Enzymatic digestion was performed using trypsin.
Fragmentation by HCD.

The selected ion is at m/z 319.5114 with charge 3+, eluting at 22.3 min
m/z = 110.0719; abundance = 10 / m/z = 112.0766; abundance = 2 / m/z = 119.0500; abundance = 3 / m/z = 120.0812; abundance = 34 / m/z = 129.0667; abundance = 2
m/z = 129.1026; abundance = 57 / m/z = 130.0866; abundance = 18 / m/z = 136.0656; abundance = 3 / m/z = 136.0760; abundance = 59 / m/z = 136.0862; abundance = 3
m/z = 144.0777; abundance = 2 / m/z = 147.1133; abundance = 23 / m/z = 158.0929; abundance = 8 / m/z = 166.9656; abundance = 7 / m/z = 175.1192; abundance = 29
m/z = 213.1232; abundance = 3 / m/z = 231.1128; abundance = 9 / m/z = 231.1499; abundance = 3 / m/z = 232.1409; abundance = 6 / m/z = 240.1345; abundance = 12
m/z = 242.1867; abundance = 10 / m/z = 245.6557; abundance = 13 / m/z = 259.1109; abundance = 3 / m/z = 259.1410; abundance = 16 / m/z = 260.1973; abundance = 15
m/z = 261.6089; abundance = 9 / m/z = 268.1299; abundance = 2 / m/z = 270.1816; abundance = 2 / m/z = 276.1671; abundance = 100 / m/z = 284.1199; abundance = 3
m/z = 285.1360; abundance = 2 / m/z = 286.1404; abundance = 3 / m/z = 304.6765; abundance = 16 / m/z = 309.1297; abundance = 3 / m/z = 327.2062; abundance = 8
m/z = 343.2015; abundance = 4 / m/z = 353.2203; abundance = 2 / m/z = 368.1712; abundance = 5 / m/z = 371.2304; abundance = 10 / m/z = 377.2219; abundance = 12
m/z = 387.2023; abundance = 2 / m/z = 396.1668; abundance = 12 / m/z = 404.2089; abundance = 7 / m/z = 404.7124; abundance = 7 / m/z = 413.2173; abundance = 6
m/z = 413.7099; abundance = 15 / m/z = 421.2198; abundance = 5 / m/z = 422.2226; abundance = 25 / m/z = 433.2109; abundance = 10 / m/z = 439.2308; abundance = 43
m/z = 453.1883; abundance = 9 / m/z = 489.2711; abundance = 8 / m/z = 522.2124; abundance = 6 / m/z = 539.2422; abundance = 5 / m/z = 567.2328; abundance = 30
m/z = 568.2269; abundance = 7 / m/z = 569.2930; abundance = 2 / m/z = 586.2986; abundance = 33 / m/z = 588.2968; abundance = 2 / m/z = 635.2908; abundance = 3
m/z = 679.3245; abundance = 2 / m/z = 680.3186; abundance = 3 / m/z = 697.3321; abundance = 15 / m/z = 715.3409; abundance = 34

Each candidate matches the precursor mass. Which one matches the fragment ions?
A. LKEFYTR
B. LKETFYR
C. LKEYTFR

Answer: A

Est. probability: 0.99
Assignments: y1 +R 175.1192 | y2 +T 276.1671 | y3 +Y 439.2308 | y4 +F 586.2986 | y5 +E 715.3409 | y6 2+ +K 422.2226 | b2 +LK 242.1867 | b3 +E 371.2304 | y1-NH3 158.0929 | y2-NH3 259.1410 | y3-H2O 421.2198 | y5-H2O 697.3321 | y6-H2O 2+ 413.2173 | y6-NH3 2+ 413.7099 | b3-H2O 353.2203 | immonium F 120.0812 | immonium Y 136.0760